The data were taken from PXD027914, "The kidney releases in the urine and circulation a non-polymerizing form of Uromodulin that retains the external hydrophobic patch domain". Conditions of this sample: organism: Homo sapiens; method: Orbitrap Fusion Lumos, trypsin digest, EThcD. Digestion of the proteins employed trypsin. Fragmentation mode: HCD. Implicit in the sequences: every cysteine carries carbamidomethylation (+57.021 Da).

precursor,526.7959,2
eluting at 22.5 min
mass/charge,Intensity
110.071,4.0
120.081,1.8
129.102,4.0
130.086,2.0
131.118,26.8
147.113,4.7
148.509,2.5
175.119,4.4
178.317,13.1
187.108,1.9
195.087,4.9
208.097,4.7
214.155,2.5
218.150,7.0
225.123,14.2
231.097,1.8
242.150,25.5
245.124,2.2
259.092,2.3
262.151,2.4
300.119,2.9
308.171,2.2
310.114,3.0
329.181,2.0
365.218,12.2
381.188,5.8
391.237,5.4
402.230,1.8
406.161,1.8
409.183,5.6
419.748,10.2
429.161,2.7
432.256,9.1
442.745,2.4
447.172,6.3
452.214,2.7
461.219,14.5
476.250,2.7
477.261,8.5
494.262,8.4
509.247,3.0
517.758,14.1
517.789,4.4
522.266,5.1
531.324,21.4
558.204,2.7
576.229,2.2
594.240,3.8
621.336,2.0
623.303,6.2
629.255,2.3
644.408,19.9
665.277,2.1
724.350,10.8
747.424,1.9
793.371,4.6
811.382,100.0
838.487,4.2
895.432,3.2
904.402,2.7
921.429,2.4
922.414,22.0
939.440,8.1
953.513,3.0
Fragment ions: y5 = 531.324; y6 = 644.408; y8^2+ = 419.748; y4 = 432.256; y9^2+ = 477.261; a4 = 381.188; b4 = 409.183; y7^2+ = 391.237; b5 = 522.266; precursor-H2O^2+ = 517.789; y1 = 175.119; y8 = 838.487; imm H = 110.071; y9 = 953.513; internal-DGH = 310.114; y2 = 262.151; internal-GHL = 308.171; y2-NH3 = 245.124; b6 = 621.336; a2 = 187.108
Best candidate: VDGHLVAVSR (confident)
PTMs: none
Theoretical neutral mass: 1051.5774 Da
Precursor mass error: -0.2 ppm
Bond coverage: 8 of 9
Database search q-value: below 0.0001
Observed mass: 1051.577 Da